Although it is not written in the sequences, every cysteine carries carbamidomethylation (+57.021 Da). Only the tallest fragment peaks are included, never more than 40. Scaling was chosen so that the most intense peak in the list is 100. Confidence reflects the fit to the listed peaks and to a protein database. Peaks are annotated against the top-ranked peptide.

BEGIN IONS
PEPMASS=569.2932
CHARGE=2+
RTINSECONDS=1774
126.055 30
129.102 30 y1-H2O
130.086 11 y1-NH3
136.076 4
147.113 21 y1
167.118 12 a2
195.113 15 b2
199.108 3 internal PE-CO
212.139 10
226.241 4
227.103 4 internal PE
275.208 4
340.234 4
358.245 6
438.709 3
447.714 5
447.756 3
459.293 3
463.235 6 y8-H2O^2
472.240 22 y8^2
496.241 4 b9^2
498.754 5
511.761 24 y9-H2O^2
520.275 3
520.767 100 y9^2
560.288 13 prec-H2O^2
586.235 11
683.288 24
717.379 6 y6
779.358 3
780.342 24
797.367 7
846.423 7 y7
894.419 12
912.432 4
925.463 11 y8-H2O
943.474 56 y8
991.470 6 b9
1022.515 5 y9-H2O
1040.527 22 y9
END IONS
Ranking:
* PPPEEPSKEK 99%
Modified residues: none; Error: +0.4 ppm; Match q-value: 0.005; Source protein: Myosin-binding protein C, slow-type (MYBPC1, Q00872); Residues: 17-26; Protein's organism: Homo sapiens; Precursor neutral mass: 1136.572 Da; Termini: one end was not made by the enzyme; Order taken from the database: E5-E9

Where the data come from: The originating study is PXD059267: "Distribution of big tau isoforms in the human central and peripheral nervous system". The sample comes from Homo sapiens. Sample conditions: material: spinal cord. Digest: trypsin. The mass spectrometer used was Orbitrap Exploris 480, with HCD as the fragmentation method.